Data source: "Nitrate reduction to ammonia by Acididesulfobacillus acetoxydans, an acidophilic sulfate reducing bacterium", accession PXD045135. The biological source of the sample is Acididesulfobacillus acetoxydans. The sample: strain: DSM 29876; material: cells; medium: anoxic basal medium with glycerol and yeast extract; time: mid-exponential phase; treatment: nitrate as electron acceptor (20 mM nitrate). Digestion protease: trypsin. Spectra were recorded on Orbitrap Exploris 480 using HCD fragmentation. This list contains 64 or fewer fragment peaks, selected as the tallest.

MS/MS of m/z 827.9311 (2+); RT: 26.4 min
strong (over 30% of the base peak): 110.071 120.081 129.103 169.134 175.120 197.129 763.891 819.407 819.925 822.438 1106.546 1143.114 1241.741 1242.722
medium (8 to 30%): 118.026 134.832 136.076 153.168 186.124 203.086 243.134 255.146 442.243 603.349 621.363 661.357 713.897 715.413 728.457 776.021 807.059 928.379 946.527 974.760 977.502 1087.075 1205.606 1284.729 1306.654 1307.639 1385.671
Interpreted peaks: y1 at 175.120; y6 at 715.413; y8 at 977.502; y9 at 1106.546; y10 at 1205.606; y11 at 1306.654; b2 at 186.124; precursor-NH3++ at 819.407; imm F at 120.081; imm Y at 136.076
Top candidate: GKYTVEFDLTQPTR (98%)
PTMs: none
Elemental formula: C74H115N19O24
Calculated mass: 1653.8362 Da
Cleavages seen: 7 of 13
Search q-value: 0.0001
Protein's organism: Acididesulfobacillus acetoxydans